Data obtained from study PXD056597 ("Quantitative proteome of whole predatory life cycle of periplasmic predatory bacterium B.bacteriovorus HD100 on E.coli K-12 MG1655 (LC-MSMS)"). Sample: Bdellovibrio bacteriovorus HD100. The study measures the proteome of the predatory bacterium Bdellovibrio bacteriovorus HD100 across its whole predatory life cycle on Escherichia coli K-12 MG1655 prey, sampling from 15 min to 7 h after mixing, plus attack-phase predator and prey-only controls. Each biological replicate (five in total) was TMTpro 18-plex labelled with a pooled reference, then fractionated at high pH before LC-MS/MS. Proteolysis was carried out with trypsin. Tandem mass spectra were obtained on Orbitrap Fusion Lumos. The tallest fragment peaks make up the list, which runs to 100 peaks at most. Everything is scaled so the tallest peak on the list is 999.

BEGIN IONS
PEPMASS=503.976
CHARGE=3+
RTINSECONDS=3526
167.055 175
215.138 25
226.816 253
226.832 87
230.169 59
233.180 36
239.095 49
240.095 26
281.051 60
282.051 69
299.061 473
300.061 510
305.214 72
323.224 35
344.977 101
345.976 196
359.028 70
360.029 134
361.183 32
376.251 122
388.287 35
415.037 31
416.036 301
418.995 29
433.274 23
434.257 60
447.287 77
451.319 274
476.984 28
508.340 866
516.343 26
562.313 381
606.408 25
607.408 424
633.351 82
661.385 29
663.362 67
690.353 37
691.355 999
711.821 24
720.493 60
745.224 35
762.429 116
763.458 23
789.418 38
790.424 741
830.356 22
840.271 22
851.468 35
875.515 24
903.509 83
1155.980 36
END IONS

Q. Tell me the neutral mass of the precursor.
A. The calculation (m/z − 1.00728) × 3 returns 1508.906 Da.

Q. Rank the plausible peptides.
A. [+304.2071]-AADEVIVGK[+304.2071] 0.99

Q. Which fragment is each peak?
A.
305.214 → tag ion
376.251 → b1
447.287 → b2
451.319 → y1
508.340 → y2
562.313 → b3
607.408 → y3
663.362 → a4
691.355 → b4
720.493 → y4
762.429 → a5
790.424 → b5
875.515 → a6
903.509 → b6

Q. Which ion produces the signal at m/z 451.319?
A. The ion y1 gives the peak at m/z 451.319; it corresponds to the last residue (K), charge 1+.